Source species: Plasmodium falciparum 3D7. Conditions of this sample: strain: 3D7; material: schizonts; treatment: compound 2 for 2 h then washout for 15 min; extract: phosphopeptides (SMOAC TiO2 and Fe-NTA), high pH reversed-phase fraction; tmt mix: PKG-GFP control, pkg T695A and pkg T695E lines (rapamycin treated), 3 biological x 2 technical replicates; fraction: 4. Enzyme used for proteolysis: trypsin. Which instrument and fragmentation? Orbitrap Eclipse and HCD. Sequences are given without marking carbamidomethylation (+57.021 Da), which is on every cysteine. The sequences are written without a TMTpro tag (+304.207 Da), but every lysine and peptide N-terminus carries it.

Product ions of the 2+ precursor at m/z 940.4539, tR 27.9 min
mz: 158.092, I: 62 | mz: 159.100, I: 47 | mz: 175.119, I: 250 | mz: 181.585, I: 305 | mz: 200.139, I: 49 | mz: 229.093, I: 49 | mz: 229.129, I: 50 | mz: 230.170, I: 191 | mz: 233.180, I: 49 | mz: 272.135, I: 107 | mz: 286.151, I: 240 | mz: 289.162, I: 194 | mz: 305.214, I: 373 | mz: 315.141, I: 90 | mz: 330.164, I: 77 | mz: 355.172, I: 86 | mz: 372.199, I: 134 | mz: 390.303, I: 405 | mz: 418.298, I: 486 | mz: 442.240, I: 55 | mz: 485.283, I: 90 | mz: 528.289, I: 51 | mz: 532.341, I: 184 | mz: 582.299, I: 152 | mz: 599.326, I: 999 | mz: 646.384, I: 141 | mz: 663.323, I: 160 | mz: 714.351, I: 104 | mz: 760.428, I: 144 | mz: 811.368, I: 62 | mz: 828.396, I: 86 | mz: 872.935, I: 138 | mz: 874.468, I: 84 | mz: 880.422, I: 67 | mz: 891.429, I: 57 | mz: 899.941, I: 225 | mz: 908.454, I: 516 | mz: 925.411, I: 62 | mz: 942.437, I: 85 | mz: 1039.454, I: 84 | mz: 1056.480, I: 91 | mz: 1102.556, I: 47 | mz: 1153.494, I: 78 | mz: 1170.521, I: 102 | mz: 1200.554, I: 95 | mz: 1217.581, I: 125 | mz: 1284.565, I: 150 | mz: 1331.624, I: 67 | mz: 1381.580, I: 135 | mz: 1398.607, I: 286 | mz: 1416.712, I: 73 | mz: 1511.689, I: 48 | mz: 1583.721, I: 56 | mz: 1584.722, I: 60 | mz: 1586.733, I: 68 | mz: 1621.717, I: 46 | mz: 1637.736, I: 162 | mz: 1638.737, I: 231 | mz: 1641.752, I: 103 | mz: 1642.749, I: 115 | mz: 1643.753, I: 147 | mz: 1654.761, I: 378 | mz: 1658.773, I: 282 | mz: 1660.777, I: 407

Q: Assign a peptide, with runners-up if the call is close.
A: INNNNNNDNIM[Oxidation]NR (99%)

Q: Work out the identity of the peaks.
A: 599.326 = y5-CH4SO, 908.454 = precursor-CH4SO^2, 418.298 = b1, 390.303 = a1, 305.214 = intact tag, 1398.607 = y12-CH4SO, 175.119 = y1, 289.162 = y2, 532.341 = b2, 663.323 = y5, 1284.565 = y11-CH4SO, 760.428 = b4, 646.384 = b3, 372.199 = y3-CH4SO, 1217.581 = b8, 272.135 = y2-NH3, 714.351 = y6-CH4SO, 1170.521 = y10-CH4SO, 1200.554 = b8-NH3, 1056.480 = y9-CH4SO, 485.283 = y4-CH4SO, 828.396 = y7-CH4SO, 942.437 = y8-CH4SO, 874.468 = b5, 1331.624 = b9, 158.092 = y1-NH3, 1102.556 = b7

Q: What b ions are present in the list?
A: b1, b2, b3, b4, b5, b7, b8 and b9.

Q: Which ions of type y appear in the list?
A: y1, y2 and y5.

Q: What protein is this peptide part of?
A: NE-rich protein (PF3D7_0723800, Q8IBL5), residues 544 to 556.